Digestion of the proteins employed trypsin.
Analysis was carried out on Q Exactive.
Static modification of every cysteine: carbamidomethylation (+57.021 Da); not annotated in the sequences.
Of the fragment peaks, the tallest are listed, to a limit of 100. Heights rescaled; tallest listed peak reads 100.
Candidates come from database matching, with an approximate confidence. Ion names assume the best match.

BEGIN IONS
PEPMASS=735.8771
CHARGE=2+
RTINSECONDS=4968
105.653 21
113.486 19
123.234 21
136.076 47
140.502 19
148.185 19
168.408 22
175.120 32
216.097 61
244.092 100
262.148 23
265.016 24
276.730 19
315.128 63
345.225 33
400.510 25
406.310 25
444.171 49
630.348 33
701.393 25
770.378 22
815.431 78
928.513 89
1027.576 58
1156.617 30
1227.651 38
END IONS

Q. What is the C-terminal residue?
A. Arginine [R].

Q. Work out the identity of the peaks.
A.
| m/z | ion |
|---|---|
| 175.120 | y1 |
| 345.225 | y3 |
| 630.348 | y6 |
| 701.393 | y7 |
| 815.431 | y8 |
| 928.513 | y9 |
| 1027.576 | y10 |
| 1156.617 | y11 |
| 1227.651 | y12 |
| 244.092 | b2 |
| 315.128 | b3 |
| 444.171 | b4 |
| 770.378 | b7 |
| 216.097 | a2 |

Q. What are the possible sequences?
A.
1. NEAEVLNAVADAVR, secure, 99%

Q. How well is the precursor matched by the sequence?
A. Theory gives m/z 735.8810; the error is then -5.3 ppm.